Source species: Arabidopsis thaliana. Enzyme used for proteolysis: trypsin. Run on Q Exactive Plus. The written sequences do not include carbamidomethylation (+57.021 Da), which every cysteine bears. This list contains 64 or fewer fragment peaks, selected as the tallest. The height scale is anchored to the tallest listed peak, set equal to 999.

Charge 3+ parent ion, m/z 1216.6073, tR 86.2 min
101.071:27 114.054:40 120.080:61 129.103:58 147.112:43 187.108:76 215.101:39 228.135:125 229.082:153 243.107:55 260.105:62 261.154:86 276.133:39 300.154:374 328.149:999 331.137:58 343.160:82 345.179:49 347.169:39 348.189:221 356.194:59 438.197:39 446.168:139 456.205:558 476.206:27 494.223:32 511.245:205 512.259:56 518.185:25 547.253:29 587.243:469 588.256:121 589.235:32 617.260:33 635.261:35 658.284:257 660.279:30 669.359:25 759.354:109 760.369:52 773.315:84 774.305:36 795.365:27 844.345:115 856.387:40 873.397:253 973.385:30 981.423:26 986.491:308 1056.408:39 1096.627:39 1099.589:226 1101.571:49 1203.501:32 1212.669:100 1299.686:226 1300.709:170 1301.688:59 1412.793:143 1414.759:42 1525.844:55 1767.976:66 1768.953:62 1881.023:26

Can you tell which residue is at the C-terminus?
Lysine, written K.

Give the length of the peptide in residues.
Peptide length = 32 residues.

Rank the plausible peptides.
(ac)-ADVQMADAETFAFQAEINQLLSLIINTFYSNK (99%)

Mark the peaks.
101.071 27 immonium Q
114.054 40 b1
120.080 61 immonium F
129.103 58 y1-18
147.112 43 y1
187.108 76 DV-28 internal
215.101 39 DV internal
228.135 125 VQ internal
229.082 153 b2
243.107 55 NQ internal
260.105 62 QM internal
261.154 86 y2
276.133 39 FQ internal
300.154 374 a3
328.149 999 b3
331.137 58 unknown
343.160 82 DVQ internal
345.179 49 unknown
347.169 39 AFQ internal
348.189 221 y3
356.194 59 INQ internal
438.197 39 b4-18
446.168 139 QMAD internal
456.205 558 b4
476.206 27 unknown
494.223 32 y4-17
511.245 205 y4
512.259 56 unknown
518.185 25 unknown
547.253 29 unknown
587.243 469 b5
588.256 121 unknown
589.235 32 unknown
617.260 33 unknown
635.261 35 unknown
658.284 257 b6
660.279 30 unknown
669.359 25 unknown
759.354 109 y6
760.369 52 unknown
773.315 84 b7
774.305 36 unknown
795.365 27 unknown
844.345 115 b8
856.387 40 y7-17
873.397 253 y7
973.385 30 b9
981.423 26 unknown
986.491 308 y8
1056.408 39 unknown
1096.627 39 unknown
1099.589 226 y9
1101.571 49 unknown
1203.501 32 b11-18
1212.669 100 y10
1299.686 226 y11
1300.709 170 unknown
1301.688 59 unknown
1412.793 143 y12
1414.759 42 unknown
1525.844 55 y13
1767.976 66 y15
1768.953 62 unknown
1881.023 26 y16

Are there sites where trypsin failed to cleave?
None present.